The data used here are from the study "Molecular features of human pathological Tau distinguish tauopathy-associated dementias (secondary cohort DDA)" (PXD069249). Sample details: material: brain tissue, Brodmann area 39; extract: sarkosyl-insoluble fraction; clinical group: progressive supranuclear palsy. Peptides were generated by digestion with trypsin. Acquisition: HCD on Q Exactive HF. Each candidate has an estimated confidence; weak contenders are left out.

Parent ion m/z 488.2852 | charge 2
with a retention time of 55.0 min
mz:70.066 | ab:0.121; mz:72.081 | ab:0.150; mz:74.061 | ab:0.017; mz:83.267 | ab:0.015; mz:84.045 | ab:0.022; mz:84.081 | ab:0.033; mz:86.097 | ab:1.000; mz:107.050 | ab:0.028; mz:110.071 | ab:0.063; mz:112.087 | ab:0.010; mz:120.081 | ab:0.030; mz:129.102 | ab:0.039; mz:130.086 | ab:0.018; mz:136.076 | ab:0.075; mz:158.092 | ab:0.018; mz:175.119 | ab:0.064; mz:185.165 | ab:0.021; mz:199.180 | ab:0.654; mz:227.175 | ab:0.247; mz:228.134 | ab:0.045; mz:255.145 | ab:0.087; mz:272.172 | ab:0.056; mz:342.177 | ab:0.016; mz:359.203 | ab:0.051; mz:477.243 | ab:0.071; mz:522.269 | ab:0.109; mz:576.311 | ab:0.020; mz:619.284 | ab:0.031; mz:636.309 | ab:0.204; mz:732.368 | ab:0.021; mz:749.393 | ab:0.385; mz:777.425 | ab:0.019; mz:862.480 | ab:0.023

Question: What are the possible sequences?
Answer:
* LILNYSPR, 99%

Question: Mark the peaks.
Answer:
175.12 y1
272.17 y2
359.20 y3
522.27 y4
636.31 y5
749.39 y6
862.48 y7
227.18 b2
158.09 y1-NH3
255.15 y2-NH3
342.18 y3-NH3
619.28 y5-NH3
732.37 y6-NH3
199.18 a2
228.13 LN internal
70.07 Imm-P
86.10 Imm-L/I
112.09 Imm-R-NH3
136.08 Imm-Y

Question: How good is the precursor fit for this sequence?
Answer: The error is +1.0 ppm relative to the theoretical m/z of 488.2847.

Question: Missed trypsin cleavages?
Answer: Missed cleavages: none.

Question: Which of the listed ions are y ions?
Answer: y1, y2, y3, y4, y5, y6 and y7.

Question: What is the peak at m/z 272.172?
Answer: The identity of the m/z 272.172 peak is y2: the last 2 residues (PR), charge 1+.